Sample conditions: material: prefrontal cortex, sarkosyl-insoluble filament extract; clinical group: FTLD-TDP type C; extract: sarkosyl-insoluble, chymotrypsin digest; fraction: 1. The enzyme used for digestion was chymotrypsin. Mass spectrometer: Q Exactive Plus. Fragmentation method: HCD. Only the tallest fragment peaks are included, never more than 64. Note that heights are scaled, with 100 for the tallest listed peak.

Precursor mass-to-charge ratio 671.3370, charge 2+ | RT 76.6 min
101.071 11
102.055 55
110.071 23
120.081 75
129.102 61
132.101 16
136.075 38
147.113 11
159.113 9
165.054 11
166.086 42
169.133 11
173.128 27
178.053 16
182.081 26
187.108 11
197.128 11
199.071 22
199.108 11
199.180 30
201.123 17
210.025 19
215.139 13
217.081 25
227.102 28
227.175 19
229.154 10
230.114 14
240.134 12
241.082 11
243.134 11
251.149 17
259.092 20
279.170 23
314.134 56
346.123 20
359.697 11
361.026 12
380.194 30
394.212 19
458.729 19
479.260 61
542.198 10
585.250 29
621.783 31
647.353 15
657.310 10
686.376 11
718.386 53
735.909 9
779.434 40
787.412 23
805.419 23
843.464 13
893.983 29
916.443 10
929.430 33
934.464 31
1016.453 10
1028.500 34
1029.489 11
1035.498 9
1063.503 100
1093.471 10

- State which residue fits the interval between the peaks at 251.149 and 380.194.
  The residue mass of glutamate (E) is 129.043, which matches the gap of 129.045.

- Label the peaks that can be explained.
  y1 +F 166.09
y2 +I 279.17
b2 +LH 251.15
b3 +E 380.19
b4 +V 479.26
b6 +PA 647.35
b7 +A 718.39
b7++ 359.70
b8 +S 805.42
b9 +E 934.46
b10 +E 1063.50
b8-H2O 787.41
b8-H2O++ 394.21
b9-H2O 916.44
b9-H2O++ 458.73
internal-AAS 230.11
internal-PAA 240.13
internal-SEE 346.12
internal-PAASEE 585.25
Imm-E 102.06
Imm-H 110.07
Imm-F 120.08

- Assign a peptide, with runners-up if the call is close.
  LHEVPAASEEIF (almost certain)

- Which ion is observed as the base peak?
  m/z 1063.503 is identified as b10, representing the first 10 residues (LHEVPAASEE), charge 1+.